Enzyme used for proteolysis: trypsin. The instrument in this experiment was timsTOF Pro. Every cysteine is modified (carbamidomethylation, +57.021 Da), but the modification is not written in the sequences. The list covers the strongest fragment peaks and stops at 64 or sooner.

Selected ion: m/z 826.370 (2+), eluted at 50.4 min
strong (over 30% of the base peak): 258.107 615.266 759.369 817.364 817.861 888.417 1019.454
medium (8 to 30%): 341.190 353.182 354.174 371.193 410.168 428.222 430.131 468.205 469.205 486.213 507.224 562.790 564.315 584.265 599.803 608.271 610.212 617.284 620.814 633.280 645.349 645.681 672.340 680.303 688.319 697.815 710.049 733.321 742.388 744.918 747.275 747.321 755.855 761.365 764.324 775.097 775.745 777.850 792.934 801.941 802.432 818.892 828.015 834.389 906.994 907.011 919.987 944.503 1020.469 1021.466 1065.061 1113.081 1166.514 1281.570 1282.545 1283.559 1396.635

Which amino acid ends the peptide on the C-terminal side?
That is lysine (K).

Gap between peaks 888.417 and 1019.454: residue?
With a residue mass of 131.040, methionine (M) matches the gap of 131.037.

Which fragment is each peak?
mz,ion
341.190,y3
428.222,y4
672.340,y6
759.369,y7
888.417,y8
1019.454,y9
1166.514,y10
1281.570,y11
697.815,y12²⁺
258.107,b2
371.193,b3
486.213,b4
633.280,b5
764.324,b6
353.182,b3-H2O
468.205,b4-H2O
615.266,b5-H2O
817.364,precursor-H2O²⁺
817.861,precursor-NH3²⁺
507.224,int(LDFM)

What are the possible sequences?
EQLDFMESMLSHGK
Assignment confidence: 99%

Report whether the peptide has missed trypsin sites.
It has none.

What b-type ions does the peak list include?
b2, b3, b4, b5 and b6.

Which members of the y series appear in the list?
y3, y4, y6, y7, y8, y9, y10, y11 and y12.

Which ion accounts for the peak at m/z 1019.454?
You are looking at y9 at m/z 1019.454, which corresponds to the last 9 residues (MESMLSHGK), charge 1+.